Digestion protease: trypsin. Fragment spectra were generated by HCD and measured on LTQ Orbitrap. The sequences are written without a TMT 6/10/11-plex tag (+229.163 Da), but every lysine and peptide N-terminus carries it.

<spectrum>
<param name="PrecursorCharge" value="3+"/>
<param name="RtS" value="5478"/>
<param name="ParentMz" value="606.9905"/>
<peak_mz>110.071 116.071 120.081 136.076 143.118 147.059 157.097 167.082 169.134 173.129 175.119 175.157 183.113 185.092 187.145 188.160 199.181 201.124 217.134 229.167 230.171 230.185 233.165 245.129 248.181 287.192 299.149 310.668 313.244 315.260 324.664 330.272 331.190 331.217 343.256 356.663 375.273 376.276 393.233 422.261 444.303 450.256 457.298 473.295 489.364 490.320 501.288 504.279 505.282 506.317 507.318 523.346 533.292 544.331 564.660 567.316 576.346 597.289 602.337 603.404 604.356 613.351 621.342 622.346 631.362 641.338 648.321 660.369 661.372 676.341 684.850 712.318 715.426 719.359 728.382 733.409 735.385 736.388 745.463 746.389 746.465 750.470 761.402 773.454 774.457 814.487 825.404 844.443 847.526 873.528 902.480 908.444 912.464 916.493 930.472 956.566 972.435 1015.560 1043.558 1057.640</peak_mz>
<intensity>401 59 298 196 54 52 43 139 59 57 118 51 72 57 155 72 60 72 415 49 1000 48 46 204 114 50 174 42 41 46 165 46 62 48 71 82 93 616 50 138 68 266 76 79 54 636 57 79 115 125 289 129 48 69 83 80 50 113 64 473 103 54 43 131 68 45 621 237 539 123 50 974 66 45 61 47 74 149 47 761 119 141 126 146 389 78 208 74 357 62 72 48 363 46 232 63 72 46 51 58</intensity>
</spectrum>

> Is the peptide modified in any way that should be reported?
Yes, it carries oxidation on M3 and oxidation on M6.

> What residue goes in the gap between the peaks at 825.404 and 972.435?
The peaks are 147.031 apart, matching methionine (M) with oxidation with residue mass 147.035.

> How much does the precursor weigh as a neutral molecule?
From (m/z − 1.00728) × 3 we get 1817.950 Da.

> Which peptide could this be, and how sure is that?
GYM(+15.99)DLM(+15.99)PFINK
Estimated confidence: 99%

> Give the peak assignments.
120.081 immonium F
136.076 immonium Y
230.171 whole tag
287.192 b_1
376.276 y_1
422.261 a_2
450.256 b_2
473.295 y_2-NH3
490.320 y_2
533.292 b_3-CH4SO
597.289 b_3
603.404 y_3
648.321 b_4-CH4SO
712.318 b_4
750.470 y_4
761.402 b_5-CH4SO
825.404 b_5
847.526 y_5
908.444 b_6-CH4SO
972.435 b_6

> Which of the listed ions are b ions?
b1, b2, b3, b4, b5 and b6.

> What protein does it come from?
Thioredoxin-like protein 1 (TXNL1, O43396), residues 122 to 132.

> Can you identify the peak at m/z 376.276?
Ion: y_1. m/z: 376.276. Corresponds to the last residue (K), charge 1+.